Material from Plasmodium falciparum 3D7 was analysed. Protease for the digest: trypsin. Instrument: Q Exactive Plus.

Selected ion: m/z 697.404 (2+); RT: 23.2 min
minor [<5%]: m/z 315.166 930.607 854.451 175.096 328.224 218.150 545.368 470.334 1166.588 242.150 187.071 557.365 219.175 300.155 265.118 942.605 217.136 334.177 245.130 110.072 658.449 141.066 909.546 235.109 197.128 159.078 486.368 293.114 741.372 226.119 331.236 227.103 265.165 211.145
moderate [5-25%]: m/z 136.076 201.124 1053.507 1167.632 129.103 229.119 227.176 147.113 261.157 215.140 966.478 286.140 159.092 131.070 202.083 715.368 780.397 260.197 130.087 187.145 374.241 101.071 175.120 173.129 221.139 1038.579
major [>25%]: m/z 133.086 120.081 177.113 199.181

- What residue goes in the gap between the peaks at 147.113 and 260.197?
  The difference is 113.084, which corresponds to leucine or isoleucine (L/I), residue mass 113.084.

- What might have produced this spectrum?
  IIEEFEFLLLK 99%

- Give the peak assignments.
  120.08: imm F; 129.10: y(1)-H2O; 130.09: y(1)-NH3; 147.11: y(1); 199.18: a(2); 227.18: b(2); 260.20: y(2); 328.22: a(3); 374.24: internal FLL; 486.37: y(4); 909.55: y(7); 1167.63: y(9)

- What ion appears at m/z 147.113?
  At m/z 147.113: y(1), corresponding to the last residue (K), charge 1+.

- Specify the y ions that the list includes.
  y1, y2, y4, y7 and y9.

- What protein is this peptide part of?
  ATP synthase subunit O, mitochondrial, putative (PF3D7_1310000, Q8IEL5), residues 166 to 176.